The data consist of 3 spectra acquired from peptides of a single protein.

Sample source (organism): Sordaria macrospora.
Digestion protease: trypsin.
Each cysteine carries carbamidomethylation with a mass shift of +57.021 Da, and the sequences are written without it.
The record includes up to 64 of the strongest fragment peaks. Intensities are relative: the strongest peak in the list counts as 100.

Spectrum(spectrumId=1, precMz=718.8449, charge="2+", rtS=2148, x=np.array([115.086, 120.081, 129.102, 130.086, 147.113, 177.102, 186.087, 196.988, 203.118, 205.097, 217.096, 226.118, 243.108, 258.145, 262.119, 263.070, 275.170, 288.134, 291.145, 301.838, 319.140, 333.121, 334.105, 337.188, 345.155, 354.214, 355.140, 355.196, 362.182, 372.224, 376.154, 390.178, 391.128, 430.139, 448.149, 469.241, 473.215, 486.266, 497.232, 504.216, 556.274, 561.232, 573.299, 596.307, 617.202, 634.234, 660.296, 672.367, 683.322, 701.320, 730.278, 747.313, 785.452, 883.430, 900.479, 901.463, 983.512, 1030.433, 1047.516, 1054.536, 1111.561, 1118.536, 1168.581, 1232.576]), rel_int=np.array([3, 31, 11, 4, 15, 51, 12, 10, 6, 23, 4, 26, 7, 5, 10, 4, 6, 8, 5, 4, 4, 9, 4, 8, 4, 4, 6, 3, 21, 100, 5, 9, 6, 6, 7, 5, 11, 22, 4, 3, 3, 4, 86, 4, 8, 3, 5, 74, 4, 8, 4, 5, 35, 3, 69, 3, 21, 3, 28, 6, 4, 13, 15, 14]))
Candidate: GFGGAM(ox)DLVSNPQK
Conf.: near certain
Ions assigned:
mz,ion
147.113,y1
275.170,y2
372.224,y3
486.266,y4
573.299,y5
672.367,y6
785.452,y7
900.479,y8
1047.516,y9
205.097,b2
262.119,b3
319.140,b4
390.178,b5
129.102,y1-H2O
130.086,y1-NH3
258.145,y2-NH3
354.214,y3-H2O
355.196,y3-NH3
469.241,y4-NH3
556.274,y5-NH3
983.512,y9-CH4SO
473.215,b6-CH4SO
634.234,b7-H2O
701.320,b8-CH4SO
747.313,b8-H2O
177.102,a2
291.145,a4
362.182,a5
186.087,int. GGA
226.118,int. PQ
263.070,int. M(ox)D
333.121,int. GGAM(ox)
334.105,int. AM(ox)D
376.154,int. M(ox)DL
391.128,int. GAM(ox)D
120.081,Imm-F

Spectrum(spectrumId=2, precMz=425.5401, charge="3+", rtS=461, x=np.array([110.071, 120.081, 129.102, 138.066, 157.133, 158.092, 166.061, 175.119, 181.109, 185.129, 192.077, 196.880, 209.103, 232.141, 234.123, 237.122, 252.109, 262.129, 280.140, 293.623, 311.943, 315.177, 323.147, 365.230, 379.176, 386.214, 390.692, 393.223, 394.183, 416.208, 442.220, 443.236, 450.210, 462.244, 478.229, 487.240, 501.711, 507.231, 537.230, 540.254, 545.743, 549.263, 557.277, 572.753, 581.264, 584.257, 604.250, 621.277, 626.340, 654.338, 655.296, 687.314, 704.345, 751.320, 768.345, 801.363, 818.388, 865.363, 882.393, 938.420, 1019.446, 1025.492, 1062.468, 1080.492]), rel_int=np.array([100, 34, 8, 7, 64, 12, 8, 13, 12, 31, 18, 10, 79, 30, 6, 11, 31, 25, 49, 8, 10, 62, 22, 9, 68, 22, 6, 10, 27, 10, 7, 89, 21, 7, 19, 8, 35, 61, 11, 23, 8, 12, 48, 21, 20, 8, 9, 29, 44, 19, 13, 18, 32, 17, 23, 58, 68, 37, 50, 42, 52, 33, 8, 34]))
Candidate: LAAHNFNGAM(ox)GR
Conf.: near certain
Ions assigned:
mz,ion
175.119,y1
232.141,y2
379.176,y3
450.210,y4
507.231,y5
621.277,y6
768.345,y7
882.393,y8
1019.446,y9
545.743,y10++
581.264,y11++
185.129,b2
393.223,b4
654.338,b6
158.092,y1-NH3
315.177,y3-CH4SO
386.214,y4-CH4SO
443.236,y5-CH4SO
557.277,y6-CH4SO
604.250,y6-NH3
704.345,y7-CH4SO
751.320,y7-NH3
818.388,y8-CH4SO
865.363,y8-NH3
501.711,y9-NH3++
537.230,y10-NH3++
549.263,y11-CH4SO++
572.753,y11-NH3++
157.133,a2
365.230,a4
626.340,a6
181.109,int. AH-CO
209.103,int. AH
252.109,int. HN
280.140,int. AAH
323.147,int. AHN
394.183,int. AAHN
110.071,Imm-H
120.081,Imm-F

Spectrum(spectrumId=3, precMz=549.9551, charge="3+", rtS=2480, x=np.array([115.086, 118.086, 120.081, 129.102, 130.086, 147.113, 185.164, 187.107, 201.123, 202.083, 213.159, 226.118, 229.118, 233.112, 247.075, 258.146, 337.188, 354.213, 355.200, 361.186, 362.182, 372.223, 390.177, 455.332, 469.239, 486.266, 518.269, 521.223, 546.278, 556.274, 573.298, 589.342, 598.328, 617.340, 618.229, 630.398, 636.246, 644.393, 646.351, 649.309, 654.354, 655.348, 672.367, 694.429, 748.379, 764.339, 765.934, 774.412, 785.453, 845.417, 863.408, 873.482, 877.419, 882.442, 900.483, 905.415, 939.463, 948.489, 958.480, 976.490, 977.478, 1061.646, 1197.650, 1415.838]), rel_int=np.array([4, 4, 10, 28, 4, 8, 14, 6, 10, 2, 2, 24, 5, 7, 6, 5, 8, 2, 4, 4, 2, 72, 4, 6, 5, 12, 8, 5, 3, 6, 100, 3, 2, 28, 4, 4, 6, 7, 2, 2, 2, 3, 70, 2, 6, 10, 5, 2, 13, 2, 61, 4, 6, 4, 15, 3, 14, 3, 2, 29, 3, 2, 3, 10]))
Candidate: VKGFGGAMDLVSNPQK
Conf.: near certain
Ions assigned:
mz,ion
147.113,y1
372.223,y3
486.266,y4
573.298,y5
672.367,y6
785.453,y7
900.483,y8
617.340,b7
748.379,b8
863.408,b9
976.490,b10
129.102,y1-H2O
130.086,y1-NH3
258.146,y2-NH3
354.213,y3-H2O
355.200,y3-NH3
469.239,y4-NH3
556.274,y5-NH3
654.354,y6-H2O
958.480,b10-H2O
589.342,a7
948.489,a10
185.164,int. LV-CO
187.107,int. VS
201.123,int. DL-CO
202.083,int. SN
213.159,int. LV
226.118,int. PQ
229.118,int. DL
247.075,int. MD
120.081,Imm-F

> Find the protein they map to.
Succinyl-CoA:3-ketoacid-coenzyme A transferase (SMACR_05910, A0A8S8ZW97).

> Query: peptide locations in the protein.
LAAHNFNGAMGR (222-233), VKGFGGAMDLVSNPQK (419-434), GFGGAMDLVSNPQK (421-434).

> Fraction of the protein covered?
Sequence coverage is 5% (28 of 516 residues).